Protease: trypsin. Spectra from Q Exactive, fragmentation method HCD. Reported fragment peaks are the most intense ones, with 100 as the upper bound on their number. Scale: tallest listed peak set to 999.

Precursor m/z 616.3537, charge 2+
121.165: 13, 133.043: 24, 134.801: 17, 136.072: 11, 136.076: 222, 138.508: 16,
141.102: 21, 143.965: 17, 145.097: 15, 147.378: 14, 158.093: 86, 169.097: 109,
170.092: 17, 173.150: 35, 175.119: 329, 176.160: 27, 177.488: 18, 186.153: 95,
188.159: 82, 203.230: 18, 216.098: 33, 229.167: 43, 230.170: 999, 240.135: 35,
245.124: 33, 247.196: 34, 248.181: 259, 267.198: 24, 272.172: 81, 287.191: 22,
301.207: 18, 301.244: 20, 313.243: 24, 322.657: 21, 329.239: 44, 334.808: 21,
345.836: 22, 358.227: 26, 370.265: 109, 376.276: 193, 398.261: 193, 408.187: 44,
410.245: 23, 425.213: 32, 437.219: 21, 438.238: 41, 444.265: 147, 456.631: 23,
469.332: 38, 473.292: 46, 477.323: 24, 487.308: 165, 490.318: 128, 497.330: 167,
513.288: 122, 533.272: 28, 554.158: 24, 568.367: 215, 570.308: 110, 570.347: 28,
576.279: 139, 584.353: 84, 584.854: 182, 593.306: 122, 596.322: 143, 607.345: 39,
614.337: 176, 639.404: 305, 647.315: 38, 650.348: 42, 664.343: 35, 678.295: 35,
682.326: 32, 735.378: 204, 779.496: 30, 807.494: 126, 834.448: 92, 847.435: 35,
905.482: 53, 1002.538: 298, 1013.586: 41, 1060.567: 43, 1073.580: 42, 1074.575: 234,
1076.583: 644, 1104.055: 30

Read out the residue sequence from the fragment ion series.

For the precursor at m/z 616.3537 in charge state 2+, the neutral mass is 1230.693 Da.

Here is the y series, read from the C-terminus and starting from water plus a proton (19.018):
y1 175.119: +156.101 = R
y3 425.213: +250.094 = a mass that would fit S + Y
y5 593.306: +168.093 = a mass that would fit A + P
y6 664.343: +71.037 = A
y7 735.378: +71.035 = A
y8 834.448: +99.070 = V
y9 905.482: +71.034 = A
Step from the final y ion to the whole peptide (MH+): 326.22 = P with the terminal +229.16

Stepping through the b ions from the N-terminus, beginning from a proton (1.007):
b2 398.261: +397.254 = a mass that would fit A + P, after taking off the terminal +229.16
b3 497.330: +99.069 = V
b4 568.367: +71.037 = A
b5 639.404: +71.037 = A
b7 807.494: +168.090 = a mass that would fit A + P
Last b ion to MH+ minus water: 406.20 = an open gap

Reading, N- to C-terminus: [+229.1629]-PAVAA[168.090][250.094]R (unresolved stretches are given as masses).

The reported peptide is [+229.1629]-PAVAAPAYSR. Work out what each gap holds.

168.090: PA, 168.090 by calculation
250.094: YS, 250.095 by calculation
Total: 1230.692 Da calculated, 1230.693 Da from the precursor.

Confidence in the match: 0.99
Peak annotations: 175.12 (y1) | 425.21 (y3) | 593.31 (y5) | 664.34 (y6) | 735.38 (y7) | 834.45 (y8) | 905.48 (y9) | 398.26 (b2) | 497.33 (b3) | 568.37 (b4) | 639.40 (b5) | 807.49 (b7) | 158.09 (y1-NH3) | 245.12 (y2-NH3) | 408.19 (y3-NH3) | 576.28 (y5-NH3) | 647.32 (y6-NH3) | 370.27 (a2) | 469.33 (a3) | 779.50 (a7) | 607.35 (p-H2O^2+) | 240.14 (internal AAP) | 136.08 (imm(Y)) | 230.17 (intact tag)